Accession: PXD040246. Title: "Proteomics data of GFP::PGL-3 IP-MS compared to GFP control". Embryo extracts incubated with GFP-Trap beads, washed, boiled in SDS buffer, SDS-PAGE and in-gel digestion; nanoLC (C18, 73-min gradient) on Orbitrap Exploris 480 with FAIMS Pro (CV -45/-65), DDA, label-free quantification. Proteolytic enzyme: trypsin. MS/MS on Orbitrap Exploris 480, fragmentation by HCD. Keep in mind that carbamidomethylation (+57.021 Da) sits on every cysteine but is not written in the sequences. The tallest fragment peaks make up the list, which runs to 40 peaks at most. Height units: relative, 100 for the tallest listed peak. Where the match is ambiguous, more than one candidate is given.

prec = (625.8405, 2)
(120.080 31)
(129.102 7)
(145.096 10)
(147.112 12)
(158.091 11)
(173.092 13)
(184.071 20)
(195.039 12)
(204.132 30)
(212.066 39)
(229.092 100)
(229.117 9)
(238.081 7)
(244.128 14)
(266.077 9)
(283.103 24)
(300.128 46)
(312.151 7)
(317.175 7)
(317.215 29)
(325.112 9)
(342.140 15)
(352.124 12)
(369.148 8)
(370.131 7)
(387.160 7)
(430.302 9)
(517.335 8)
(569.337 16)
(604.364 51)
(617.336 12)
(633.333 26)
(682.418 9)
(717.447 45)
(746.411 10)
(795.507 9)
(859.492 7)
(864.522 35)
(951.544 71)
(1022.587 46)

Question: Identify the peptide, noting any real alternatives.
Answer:
1) NNASFLSSILGK (0.99)

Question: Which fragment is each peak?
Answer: 147.112 is y1+ | 204.132 is y2+ | 317.215 is y3+ | 430.302 is y4+ | 517.335 is y5+ | 604.364 is y6+ | 717.447 is y7+ | 864.522 is y8+ | 951.544 is y9+ | 1022.587 is y10+ | 229.092 is b2+ | 300.128 is b3+ | 387.160 is b4+ | 129.102 is y1-H2O+ | 212.066 is b2-NH3+ | 283.103 is b3-NH3+ | 369.148 is b4-H2O+ | 370.131 is b4-NH3+ | 120.080 is Imm-F

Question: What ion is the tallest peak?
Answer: The peak at m/z 229.092 belongs to b2+, i.e. the first 2 residues (NN), charge 1+.

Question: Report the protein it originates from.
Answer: Target of ERK kinase mpk-1 (toe-2, H2KZH5), residues 293 to 304.